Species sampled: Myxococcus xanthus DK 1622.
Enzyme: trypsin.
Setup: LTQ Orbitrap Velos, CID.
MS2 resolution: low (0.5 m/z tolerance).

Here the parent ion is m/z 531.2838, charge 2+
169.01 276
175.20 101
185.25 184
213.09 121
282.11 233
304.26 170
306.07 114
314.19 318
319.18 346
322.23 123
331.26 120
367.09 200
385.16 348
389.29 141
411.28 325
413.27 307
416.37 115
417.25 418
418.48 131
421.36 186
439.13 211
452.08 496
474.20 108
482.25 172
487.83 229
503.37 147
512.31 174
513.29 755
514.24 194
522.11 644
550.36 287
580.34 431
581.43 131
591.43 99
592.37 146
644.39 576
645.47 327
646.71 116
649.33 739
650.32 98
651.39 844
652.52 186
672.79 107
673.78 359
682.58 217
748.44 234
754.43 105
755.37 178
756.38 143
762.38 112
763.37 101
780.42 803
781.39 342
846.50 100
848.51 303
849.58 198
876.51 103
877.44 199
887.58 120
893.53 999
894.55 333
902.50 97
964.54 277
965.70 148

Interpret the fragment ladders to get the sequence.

At charge 2+, a precursor m/z of 531.2838 gives a neutral mass of 1060.553 Da.

The y series is read from the C-terminus and starts from water plus a proton (19.018):
y1 175.20: +156.18 = R
y2 322.23: +147.03 = F
y3 421.36: +99.13 = V
y4 550.36: +129.00 = E
y5 649.33: +98.97 = V
y6 748.44: +99.11 = V
y7 877.44: +129.00 = E
Going from the last y ion to the whole peptide (MH+): 184.12 = maybe A + L/I, or P + S; order not shown

b series from the N-terminal end, starting value H+ (1.007):
b2 185.25: +184.24 = maybe A + L/I, or P + S; order not shown
b3 314.19: +128.94 = E
b4 413.27: +99.08 = V
b5 512.31: +99.04 = V
b ion 887.58: +375.27 = residues not identified by this step
Gap between the last b ion and the whole peptide (MH+, less water): 155.97 = R

From these steps alone: [184.24 Da]EVVEVFR.

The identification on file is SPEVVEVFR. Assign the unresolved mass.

Gap 184.24 -> SP (184.085)
Peptide mass: 1060.555 Da (calculated).

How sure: confident
Annotation: 649.33 y5; 522.11 prec-H2O^2; 314.19 b3; 413.27 b4; 550.36 y4; 748.44 y6; 487.83 y8^2; 877.44 y7; 421.36 y3; 185.25 b2; 512.31 b5; 304.26 y2-H2O; 322.23 y2; 887.58 b8; 175.20 y1; 650.32 y5+i